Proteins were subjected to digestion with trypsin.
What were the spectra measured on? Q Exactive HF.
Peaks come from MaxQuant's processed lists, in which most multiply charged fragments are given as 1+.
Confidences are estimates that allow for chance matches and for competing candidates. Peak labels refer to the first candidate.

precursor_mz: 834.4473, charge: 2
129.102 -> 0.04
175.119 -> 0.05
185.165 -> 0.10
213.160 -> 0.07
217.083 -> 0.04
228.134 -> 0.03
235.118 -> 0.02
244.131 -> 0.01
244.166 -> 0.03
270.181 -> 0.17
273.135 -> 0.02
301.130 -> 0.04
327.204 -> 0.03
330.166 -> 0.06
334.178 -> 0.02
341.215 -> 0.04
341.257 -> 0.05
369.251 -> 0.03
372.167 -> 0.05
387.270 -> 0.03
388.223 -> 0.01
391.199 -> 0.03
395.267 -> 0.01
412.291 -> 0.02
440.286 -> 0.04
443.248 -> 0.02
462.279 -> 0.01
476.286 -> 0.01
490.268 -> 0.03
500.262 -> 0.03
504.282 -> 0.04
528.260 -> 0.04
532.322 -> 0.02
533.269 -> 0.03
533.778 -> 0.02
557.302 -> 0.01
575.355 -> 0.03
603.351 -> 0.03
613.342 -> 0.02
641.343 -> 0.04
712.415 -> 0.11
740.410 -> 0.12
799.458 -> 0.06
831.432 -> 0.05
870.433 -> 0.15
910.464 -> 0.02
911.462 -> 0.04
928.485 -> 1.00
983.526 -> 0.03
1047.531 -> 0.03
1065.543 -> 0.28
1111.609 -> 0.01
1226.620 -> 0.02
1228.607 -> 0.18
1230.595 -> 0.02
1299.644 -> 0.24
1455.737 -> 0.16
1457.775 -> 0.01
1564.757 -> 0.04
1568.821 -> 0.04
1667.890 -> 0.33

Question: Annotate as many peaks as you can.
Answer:
175.12 y1
185.17 a2
213.16 b2
228.13 GVA internal
235.12 HP internal
270.18 b3
273.14 YH-CO internal
301.13 YH internal
334.18 VAY internal
341.26 a4
369.25 b4
372.17 AYH internal
387.27 y3
391.20 GVAY internal
412.29 a5
440.29 b5
575.36 a6
603.35 b6
712.42 a7
740.41 b7
831.43 y7
911.46 y8-NH3
928.49 y8
1047.53 y9-H2O
1065.54 y9
1228.61 y10
1299.64 y11
1455.74 y13
1568.82 y14
1667.89 prec

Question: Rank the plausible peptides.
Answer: VIGVAYHPSNNELVR
How sure: 99%

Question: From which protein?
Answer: 40S ribosomal protein S8 (VDGE_07517, A0A444RKI7), residues 114 to 128 (other genes whose proteins hold it: 1).

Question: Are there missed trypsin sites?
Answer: There are none.

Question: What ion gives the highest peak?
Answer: The peak at m/z 928.485 is the ion y8, which here means the last 8 residues (PSNNELVR), charge 1+.

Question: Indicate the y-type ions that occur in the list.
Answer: y1, y3, y7, y8, y9, y10, y11, y13 and y14.